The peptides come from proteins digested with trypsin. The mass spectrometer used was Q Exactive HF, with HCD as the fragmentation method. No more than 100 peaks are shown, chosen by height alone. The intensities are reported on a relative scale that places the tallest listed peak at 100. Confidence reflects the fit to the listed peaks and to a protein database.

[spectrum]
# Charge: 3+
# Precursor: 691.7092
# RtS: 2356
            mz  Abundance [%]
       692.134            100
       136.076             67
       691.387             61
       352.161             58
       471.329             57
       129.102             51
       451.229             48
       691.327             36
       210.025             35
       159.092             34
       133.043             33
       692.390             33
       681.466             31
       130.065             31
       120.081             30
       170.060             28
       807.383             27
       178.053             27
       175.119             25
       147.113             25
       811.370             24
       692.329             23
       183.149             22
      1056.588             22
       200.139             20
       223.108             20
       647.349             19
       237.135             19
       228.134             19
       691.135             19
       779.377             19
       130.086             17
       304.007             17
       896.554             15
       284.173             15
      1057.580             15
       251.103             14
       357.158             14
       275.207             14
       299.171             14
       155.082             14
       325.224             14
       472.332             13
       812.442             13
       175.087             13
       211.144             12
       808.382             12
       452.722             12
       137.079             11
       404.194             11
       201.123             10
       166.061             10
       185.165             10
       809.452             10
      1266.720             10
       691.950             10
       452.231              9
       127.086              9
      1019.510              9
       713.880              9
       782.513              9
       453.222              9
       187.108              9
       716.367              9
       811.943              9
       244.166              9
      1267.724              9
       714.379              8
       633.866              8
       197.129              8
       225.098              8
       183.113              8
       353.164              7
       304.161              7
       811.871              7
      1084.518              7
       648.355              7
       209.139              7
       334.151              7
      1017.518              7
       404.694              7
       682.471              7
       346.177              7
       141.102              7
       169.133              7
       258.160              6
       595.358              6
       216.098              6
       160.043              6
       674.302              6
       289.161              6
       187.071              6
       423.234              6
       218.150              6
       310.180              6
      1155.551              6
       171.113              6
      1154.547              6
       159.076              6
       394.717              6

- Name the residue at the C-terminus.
  Lysine (K).

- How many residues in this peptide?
  The peptide has 18 residues.

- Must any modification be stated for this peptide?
  Yes, it carries carbamidomethylation on C7 and carbamidomethylation on C10.

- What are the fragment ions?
  129.102  y(1)-H2O
130.086  y(1)-NH3
133.043  imm. C(cam)
147.113  y(1)
187.108  a(2)
275.207  y(2)
325.224  internal PVK
334.151  b(3)-H2O
352.161  b(3)
353.164  b(3) isotope
357.158  internal PVC[Carbamidomethyl]
404.194  b(7)++
404.694  b(7)++ isotope
423.234  a(4)
451.229  b(4)
452.231  b(4) isotope
452.722  b(8)++
453.222  b(8)++ isotope
471.329  y(4)
472.332  y(4) isotope
633.866  y(11)++
647.349  b(6)
648.355  b(6) isotope
681.466  y(6)
682.471  y(6) isotope
713.880  y(12)++
714.379  y(12)++ isotope
782.513  y(7)
807.383  b(7)
808.382  b(7) isotope
811.943  y(14)++
812.442  y(14)++ isotope
896.554  y(8)
1017.518  b(9)
1056.588  y(9)
1266.720  y(11)
1267.724  y(11) isotope

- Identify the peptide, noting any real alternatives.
  DVHVPVC[Carbamidomethyl]PLC[Carbamidomethyl]NTPIPVKK [highly likely, 90%]

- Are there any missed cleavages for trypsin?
  The count is 1, after K17.

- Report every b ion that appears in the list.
  b3, b4, b6, b7, b8 and b9.

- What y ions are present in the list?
  y1, y2, y4, y6, y7, y8, y9, y11, y12 and y14.

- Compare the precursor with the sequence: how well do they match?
  The theoretical value, m/z 691.7043, yields a relative error of +7.1 ppm.